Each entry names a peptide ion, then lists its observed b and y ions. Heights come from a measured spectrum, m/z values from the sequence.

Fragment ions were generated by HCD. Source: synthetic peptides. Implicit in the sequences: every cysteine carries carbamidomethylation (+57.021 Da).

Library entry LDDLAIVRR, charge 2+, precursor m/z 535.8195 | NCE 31
175.119,"27" (y1)
229.118,"8" (b2)
272.190,"1" (y4^2+)
307.708,"4" (y5^2+)
331.220,"3" (y2)
344.145,"21" (b3)
364.250,"92" (y6^2+)
421.764,"100" (y7^2+)
430.288,"5" (y3)
457.229,"4" (b4)
479.277,"9" (y8^2+)
528.266,"6" (b5)
543.373,"5" (y4)
614.410,"8" (y5)
641.350,"2" (b6)
727.494,"1" (y6)
842.521,"2" (y7)
896.520,"8" (b8)

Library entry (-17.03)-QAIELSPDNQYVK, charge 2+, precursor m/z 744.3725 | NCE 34
147.113,"29" (y1)
183.076,"4" (b2)
246.181,"9" (y2)
296.160,"84" (b3)
409.245,"18" (y3)
425.203,"68" (b4)
432.217,"17" (y7^2+)
475.733,"3" (y8^2+)
537.303,"7" (y4)
538.287,"6" (b5)
625.319,"7" (b6)
651.346,"24" (y5)
766.373,"13" (y6)
863.426,"100" (y7)
950.458,"74" (y8)
1063.542,"15" (y9)
1192.584,"6" (y10)

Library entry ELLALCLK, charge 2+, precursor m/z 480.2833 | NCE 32
147.113,"10" (y1)
243.134,"31" (b2)
260.197,"22" (y2)
356.218,"3" (b3)
359.220,"4" (y6^2+)
420.228,"59" (y3)
533.312,"69" (y4)
604.349,"100" (y5)
717.433,"54" (y6)
830.517,"1" (y7)

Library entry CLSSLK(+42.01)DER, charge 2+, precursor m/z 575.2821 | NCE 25
175.119,"3" (y1)
274.122,"33" (b2)
304.162,"11" (y2)
361.154,"12" (b3)
419.188,"8" (y3)
438.725,"3" (y7^2+)
448.186,"2" (b4)
495.267,"1" (y8^2+)
561.270,"2" (b5)
589.294,"15" (y4)
702.378,"9" (y5)
731.376,"1" (b6)
789.410,"22" (y6)
846.403,"3" (b7)
876.442,"100" (y7)
989.526,"4" (y8)

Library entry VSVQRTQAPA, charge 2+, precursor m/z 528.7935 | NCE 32
187.108,"100" (y2)
258.145,"11" (y3)
386.209,"4" (y7^2+)
400.225,"2" (b7^2+)
435.743,"5" (y8^2+)
570.336,"3" (b5)
643.352,"5" (y6)
671.383,"4" (b6)
771.411,"24" (y7)
799.442,"15" (b7)
870.479,"92" (y8)
957.511,"15" (y9)

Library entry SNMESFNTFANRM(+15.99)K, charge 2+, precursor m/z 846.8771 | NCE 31
147.113,"5" (y1)
202.082,"100" (b2)
333.123,"32" (b3)
450.249,"5" (y3)
462.165,"16" (b4)
549.197,"5" (b5)
564.292,"16" (y4)
616.298,"16" (y10^2+)
635.329,"24" (y5)
680.819,"11" (y11^2+)
746.340,"8" (y12^2+)
782.398,"24" (y6)
803.361,"5" (y13^2+)
883.445,"27" (y7)
997.488,"43" (y8)
1231.589,"30" (y10)
1360.631,"8" (y11)

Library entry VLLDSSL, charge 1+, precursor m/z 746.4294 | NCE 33
132.102,"3" (y1)
213.160,"100" (b2)
219.134,"19" (y2)
306.166,"11" (y3)
326.244,"13" (b3)
421.193,"6" (y4)
441.271,"16" (b4)
528.303,"5" (b5)
534.277,"9" (y5)
647.361,"1" (y6)

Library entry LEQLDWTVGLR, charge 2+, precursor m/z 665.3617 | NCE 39
175.119,"48" (y1)
243.134,"49" (b2)
288.203,"5" (y2)
345.224,"32" (y3)
371.193,"21" (b3)
444.293,"27" (y4)
545.341,"59" (y5)
731.420,"100" (y6)
846.447,"84" (y7)
959.531,"49" (y8)
1087.589,"27" (y9)
1216.632,"7" (y10)

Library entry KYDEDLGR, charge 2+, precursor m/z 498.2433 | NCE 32
175.119,"8" (y1)
232.140,"4" (y2)
292.166,"5" (b2)
345.224,"43" (y3)
407.193,"3" (b3)
460.251,"10" (y4)
589.294,"29" (y5)
651.262,"6" (b5)
704.321,"76" (y6)
867.384,"100" (y7)

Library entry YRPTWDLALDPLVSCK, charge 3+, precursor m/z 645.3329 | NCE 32
147.113,"12" (y1)
307.143,"13" (y2)
320.172,"10" (b2)
352.194,"42" (y6^2+)
394.175,"39" (y3)
409.707,"2" (y7^2+)
410.193,"10" (b6^2+)
466.735,"21" (b7^2+)
493.244,"28" (y4)
502.253,"24" (b8^2+)
518.272,"4" (b4)
558.795,"6" (b9^2+)
606.328,"15" (y5)
615.824,"2" (y11^2+)
616.309,"3" (b10^2+)
703.381,"100" (y6)
818.408,"40" (y7)
819.378,"80" (b6)
931.492,"24" (y8)
932.462,"44" (b7)
1002.529,"13" (y9)
1003.500,"53" (b8)
1116.584,"6" (b9)
1231.611,"16" (b10)

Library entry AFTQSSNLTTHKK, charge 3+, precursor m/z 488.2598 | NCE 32
147.113,"18" (y1)
219.113,"37" (b2)
275.208,"16" (y2)
307.685,"3" (y5^2+)
320.160,"3" (b3)
364.227,"3" (y6^2+)
412.267,"15" (y3)
421.248,"5" (y7^2+)
464.764,"6" (y8^2+)
508.280,"44" (y9^2+)
513.314,"26" (y4)
572.309,"24" (y10^2+)
614.362,"48" (y5)
622.283,"8" (b6)
622.833,"100" (y11^2+)
696.367,"11" (y12^2+)
727.446,"14" (y6)
841.489,"10" (y7)
928.521,"17" (y8)
1015.553,"66" (y9)